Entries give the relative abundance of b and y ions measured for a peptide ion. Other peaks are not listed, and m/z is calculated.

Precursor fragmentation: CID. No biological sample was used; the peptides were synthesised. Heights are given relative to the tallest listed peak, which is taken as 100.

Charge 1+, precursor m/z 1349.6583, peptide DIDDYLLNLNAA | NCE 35
615.346 1 y6
622.235 3 b5
728.430 3 y7
735.320 7 b6
848.404 16 b7
962.447 11 b8
1075.531 58 b9
1189.573 17 b10
1234.631 2 y11
1260.611 100 b11

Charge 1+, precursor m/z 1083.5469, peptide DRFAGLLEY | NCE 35
547.262 1 b5
660.346 2 b6
773.430 6 b7
902.473 39 b8
968.520 100 y8

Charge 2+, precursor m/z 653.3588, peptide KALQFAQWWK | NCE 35
200.139 4 b2
294.679 2 b5++
313.223 11 b3
330.197 4 b6++
333.192 35 y2
441.282 8 b4
487.266 7 b8++
497.251 2 y7++
519.271 43 y3
553.793 2 y8++
580.306 8 b9++
588.350 19 b5
589.311 10 y9++
647.330 12 y4
659.388 11 b6
718.367 54 y5
787.446 37 b7
865.436 100 y6
973.525 86 b8
993.494 55 y7
1106.578 80 y8
1159.605 60 b9
1177.615 100 y9

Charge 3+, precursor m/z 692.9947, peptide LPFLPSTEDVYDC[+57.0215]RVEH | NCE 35
211.144 1 b2
350.663 4 y5++
358.213 10 b3
471.297 6 b4
489.709 2 y7++
539.243 6 y8++
540.289 3 y4
568.349 2 b5
596.756 3 y9++
655.381 100 b6
661.278 16 y10++
700.320 1 y5
711.801 2 y11++
755.317 3 y12++
756.429 2 b7
803.844 82 y13++
815.346 7 y6
847.398 3 b14++
860.386 13 y14++
885.472 2 b8
896.932 6 b15++
933.920 28 y15++
961.454 8 b16++
978.410 2 y7
982.446 4 y16++
1000.499 3 b9
1077.478 1 y8
1099.567 2 b10

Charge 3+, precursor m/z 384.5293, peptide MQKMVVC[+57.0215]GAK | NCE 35
147.113 5 y1
218.150 9 y2
260.106 19 b2
267.639 18 y5++
275.171 16 y3
309.659 12 b5++
317.173 5 y6++
359.193 21 b6++
388.201 4 b3
435.202 74 y4
439.208 5 b7++
446.741 72 y8++
467.719 4 b8++
510.770 100 y9++
519.242 11 b4
534.270 60 y5
618.310 19 b5
633.339 12 y6
717.379 4 b6
764.379 9 y7

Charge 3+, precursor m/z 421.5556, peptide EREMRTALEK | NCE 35
147.113 11 y1
276.155 1 y2
286.151 4 b2
351.671 5 b5++
359.216 1 y6++
389.239 2 y3
402.195 2 b6++
415.194 66 b3
424.737 6 y7++
437.714 8 b7++
460.277 2 y4
489.258 4 y8++
494.256 33 b8++
546.234 1 b4
558.777 100 b9++
561.324 3 y5
567.308 28 y9++
702.335 9 b5

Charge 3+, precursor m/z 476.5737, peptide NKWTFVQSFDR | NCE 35
175.119 8 y1
219.111 2 y3++
243.145 11 b2
262.627 4 y4++
290.146 8 y2
326.656 34 y5++
339.174 14 b5++
376.190 42 y6++
388.708 88 b6++
429.224 7 b3
437.214 44 y3
449.725 16 y7++
452.737 68 b7++
496.253 13 b8++
500.248 7 y8++
524.246 100 y4
530.272 17 b4
569.788 3 b9++
593.288 36 y9++
627.301 4 b10++
652.305 92 y5
657.336 6 y10++
677.341 70 b5
751.373 11 y6
776.409 34 b6
904.468 3 b7

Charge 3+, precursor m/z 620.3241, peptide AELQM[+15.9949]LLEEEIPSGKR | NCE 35
201.087 6 b2
272.664 4 y5++
314.171 3 b3
329.206 2 y6++
360.235 2 y3
442.230 2 b4
447.267 2 y4
458.248 4 y8++
522.770 7 y9++
544.320 20 y5
579.312 11 y10++
589.265 6 b5
635.854 12 y11++
657.404 3 y6
702.349 3 b6
709.371 32 y12++
773.401 43 y13++
786.447 2 y7
815.433 7 b7
829.943 100 y14++
894.464 3 y15++
944.476 1 b8
1044.532 1 y9
1202.561 3 b10

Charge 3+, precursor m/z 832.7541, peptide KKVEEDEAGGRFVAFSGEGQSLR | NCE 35
257.197 2 b2
356.266 2 b3
485.308 2 b4
560.315 9 y5
600.304 3 b11++
614.351 3 b5
673.839 3 b12++
689.358 1 y6
723.373 5 b13++
727.381 2 y13++
729.378 7 b6
746.379 7 y7
755.892 3 y14++
758.891 8 b14++
784.402 11 y15++
819.921 10 y16++
858.420 3 b7
875.942 6 b16++
884.442 36 y17++
904.452 1 b17++
929.457 2 b8
941.956 20 y18++
968.974 8 b18++
980.480 6 y9
997.484 7 b19++
1006.477 25 y19++
1051.517 10 y10
1061.514 6 b20++
1070.998 49 y20++
1105.030 2 b21++
1120.533 100 y21++
1150.585 3 y11
1161.572 4 b22++
1184.580 23 y22++
1297.654 2 y12

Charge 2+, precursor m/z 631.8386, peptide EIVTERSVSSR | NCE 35
243.134 8 b2
262.151 3 y2
342.202 2 b3
346.196 28 y6++
349.183 15 y3
408.217 2 b7++
410.717 3 y7++
448.251 7 y4
461.241 5 y8++
510.775 10 y9++
535.283 30 y5
567.317 100 y10++
572.293 3 b5
691.385 8 y6
728.394 12 b6
815.426 2 b7
914.494 8 b8
921.475 3 y8
1001.526 7 b9
1088.558 15 b10

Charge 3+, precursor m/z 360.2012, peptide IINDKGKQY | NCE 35
182.081 2 y1
227.175 8 b2
312.179 3 y5++
369.693 1 y6++
426.714 100 y7++
449.261 5 b8++
483.256 99 y8++
495.256 2 y4

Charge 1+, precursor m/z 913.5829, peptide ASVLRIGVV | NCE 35
371.229 8 b4
527.330 70 b5
543.361 8 y5
640.414 19 b6
656.445 11 y6
697.436 16 b7
755.514 8 y7
796.504 100 b8
842.546 8 y8